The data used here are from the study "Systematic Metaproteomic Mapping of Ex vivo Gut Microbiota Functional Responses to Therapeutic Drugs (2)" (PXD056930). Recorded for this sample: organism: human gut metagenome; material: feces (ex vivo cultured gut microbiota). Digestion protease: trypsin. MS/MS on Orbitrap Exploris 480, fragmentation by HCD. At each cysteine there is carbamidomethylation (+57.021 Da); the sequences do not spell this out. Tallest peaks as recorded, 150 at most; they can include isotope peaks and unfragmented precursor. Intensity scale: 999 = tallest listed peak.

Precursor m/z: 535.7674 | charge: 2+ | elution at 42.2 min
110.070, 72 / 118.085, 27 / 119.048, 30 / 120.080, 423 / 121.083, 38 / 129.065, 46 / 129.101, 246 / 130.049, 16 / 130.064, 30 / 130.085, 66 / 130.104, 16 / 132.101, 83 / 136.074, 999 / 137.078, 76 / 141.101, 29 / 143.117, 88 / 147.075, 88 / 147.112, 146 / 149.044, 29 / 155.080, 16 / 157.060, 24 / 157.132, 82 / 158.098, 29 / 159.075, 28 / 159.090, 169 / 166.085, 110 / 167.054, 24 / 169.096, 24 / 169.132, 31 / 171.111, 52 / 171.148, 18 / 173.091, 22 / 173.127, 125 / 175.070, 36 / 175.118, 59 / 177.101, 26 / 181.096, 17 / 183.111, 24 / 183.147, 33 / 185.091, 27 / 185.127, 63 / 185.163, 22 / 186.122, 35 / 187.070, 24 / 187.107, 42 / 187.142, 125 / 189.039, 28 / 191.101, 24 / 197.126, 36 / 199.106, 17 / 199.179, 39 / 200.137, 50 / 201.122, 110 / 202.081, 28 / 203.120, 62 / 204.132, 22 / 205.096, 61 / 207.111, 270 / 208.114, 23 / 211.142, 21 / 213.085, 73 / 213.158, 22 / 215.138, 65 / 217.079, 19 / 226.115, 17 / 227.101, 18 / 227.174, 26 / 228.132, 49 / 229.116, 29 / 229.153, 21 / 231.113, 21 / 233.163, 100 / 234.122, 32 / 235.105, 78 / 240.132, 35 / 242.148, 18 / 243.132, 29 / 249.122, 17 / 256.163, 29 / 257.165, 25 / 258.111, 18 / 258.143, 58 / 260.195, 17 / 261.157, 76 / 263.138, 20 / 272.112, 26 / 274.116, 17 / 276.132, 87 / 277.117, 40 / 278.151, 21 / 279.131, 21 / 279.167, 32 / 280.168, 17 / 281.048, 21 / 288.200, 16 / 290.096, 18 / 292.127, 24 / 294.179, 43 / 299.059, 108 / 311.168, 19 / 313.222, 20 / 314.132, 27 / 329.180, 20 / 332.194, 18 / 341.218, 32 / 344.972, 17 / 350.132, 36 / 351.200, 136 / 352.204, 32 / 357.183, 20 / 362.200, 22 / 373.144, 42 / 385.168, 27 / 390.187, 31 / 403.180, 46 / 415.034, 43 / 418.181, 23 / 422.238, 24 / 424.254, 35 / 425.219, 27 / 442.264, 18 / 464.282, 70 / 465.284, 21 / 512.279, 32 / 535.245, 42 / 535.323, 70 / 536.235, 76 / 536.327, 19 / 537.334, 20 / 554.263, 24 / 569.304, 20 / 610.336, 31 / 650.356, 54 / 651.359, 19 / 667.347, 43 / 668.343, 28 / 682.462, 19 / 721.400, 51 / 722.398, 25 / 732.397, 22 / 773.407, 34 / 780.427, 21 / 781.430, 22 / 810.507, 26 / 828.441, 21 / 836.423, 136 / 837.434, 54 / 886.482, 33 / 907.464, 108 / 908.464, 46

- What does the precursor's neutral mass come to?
  Result 1069.520 Da; calc: (m/z − 1.00728) × 2.

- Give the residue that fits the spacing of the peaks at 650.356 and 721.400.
  Gap of 71.044 observed, consistent with residue mass 71.037 for alanine (A).

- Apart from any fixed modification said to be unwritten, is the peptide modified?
  No, none to report.

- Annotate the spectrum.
  147.112: y1 +K
294.179: y2 +F
351.200: y3 +G
464.282: y4 +L
650.356: y5 +W
721.400: y6 +A
836.423: y7 +D
907.464: y8 +A
235.105: b2 +YA
350.132: b3 +D
129.101: y1-H2O
130.085: y1-NH3
207.111: a2
143.117: internal LG-CO
159.075: internal AD-CO
171.111: internal LG
177.101: internal GF-CO
187.070: internal AD
205.096: internal GF
120.080: imm. F
136.074: imm. Y
159.090: imm. W
121.083: imm. F 13C
137.078: imm. Y 13C
208.114: a2 13C
352.204: y3 13C
465.284: y4 13C
651.359: y5 13C
722.398: y6 13C
837.434: y7 13C
908.464: y8 13C

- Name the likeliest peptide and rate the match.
  YADAWLGFK 99%

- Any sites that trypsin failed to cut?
  Zero missed sites.